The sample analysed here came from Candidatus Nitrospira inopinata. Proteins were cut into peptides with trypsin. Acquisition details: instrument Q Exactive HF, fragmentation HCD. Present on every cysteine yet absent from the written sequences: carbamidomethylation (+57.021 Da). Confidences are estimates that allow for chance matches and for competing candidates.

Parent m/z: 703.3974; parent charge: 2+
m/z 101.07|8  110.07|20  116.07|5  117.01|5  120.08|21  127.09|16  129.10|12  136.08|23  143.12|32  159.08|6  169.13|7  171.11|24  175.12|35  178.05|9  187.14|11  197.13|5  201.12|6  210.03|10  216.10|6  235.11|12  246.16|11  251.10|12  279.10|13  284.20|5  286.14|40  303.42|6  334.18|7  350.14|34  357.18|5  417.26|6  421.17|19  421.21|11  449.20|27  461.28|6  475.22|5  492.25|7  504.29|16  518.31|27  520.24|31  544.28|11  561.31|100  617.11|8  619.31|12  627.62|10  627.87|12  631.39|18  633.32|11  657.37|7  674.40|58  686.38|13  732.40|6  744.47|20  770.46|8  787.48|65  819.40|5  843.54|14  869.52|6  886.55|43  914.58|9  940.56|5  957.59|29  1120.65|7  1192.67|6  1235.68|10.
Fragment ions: y1 +R at 175.12 | y2 +A at 246.16 | y3 +K[+43.0058] at 417.26 | y4 +S at 504.29 | y5 +G at 561.31 | y6 +L at 674.40 | y7 +L at 787.48 | y8 +V at 886.55 | y9 +A at 957.59 | y10 +Y at 1120.65 | y11 +D at 1235.68 | b2 +AV at 171.11 | b3 +D at 286.14 | b4 +Y at 449.20 | b5 +A at 520.24 | b6 +V at 619.31 | b7 +L at 732.40 | y5-NH3 at 544.28 | y6-NH3 at 657.37 | y7-NH3 at 770.46 | y8-NH3 at 869.52 | y9-NH3 at 940.56 | a2 at 143.12 | a4 at 421.21 | a5 at 492.25 | int YA at 235.11 | int DY-CO at 251.10 | int DY at 279.10 | int AVL at 284.20 | int YAV at 334.18 | int DYA at 350.14 | immonium Y at 136.08
Interpretation: AVDYAVLLGSK[+43.0058]AR
Confidence in the match: 90%
Modified residues: carbamylation on K11
Formula: C62H104N18O19
Monoisotopic mass: 1404.7725 Da
Error: +5.5 ppm
Bond coverage: 11 of 12
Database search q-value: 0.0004
Source protein: Putative Fumarylacetoacetase (NITINOP_0951, A0A0S4KU24)
Precursor neutral mass: 1404.780 Da
Stretches of unproven order: A1-V2